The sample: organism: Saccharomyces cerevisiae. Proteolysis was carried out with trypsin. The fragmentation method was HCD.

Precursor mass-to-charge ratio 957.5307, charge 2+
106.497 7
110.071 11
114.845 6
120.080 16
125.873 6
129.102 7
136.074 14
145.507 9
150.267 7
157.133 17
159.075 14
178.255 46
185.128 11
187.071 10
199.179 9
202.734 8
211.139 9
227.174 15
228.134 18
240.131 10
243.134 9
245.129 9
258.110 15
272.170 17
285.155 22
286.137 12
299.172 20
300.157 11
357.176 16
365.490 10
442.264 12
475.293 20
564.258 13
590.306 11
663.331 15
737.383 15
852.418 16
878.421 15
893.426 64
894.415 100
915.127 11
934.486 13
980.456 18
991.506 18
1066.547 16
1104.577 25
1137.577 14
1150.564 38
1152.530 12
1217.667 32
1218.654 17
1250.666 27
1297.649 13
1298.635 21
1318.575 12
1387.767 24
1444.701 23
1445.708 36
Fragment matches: 564.258 (y5), 663.331 (y6 +V), 991.506 (y9 +TNI), 1104.577 (y10 +I), 1217.667 (y11 +I), 1387.767 (y13 +GI), 228.134 (b2 +VQ), 285.155 (b3 +G), 129.102 (y1-H2O)
Peptide: VQGLEGIIITNIVSNSEK (probable)
PTMs: none | Chemical formula: C83H144N22O29 | Calculated monoisotopic mass: 1913.0470 Da | Precursor error: -0.1 ppm | Intensity explained: 17% | Cleavages seen: 8 of 17 | Neutral mass: 1913.047 Da | Stretches of unproven order: V1-Q2, L4-E5, G6-I7, T10-I12, S14-K18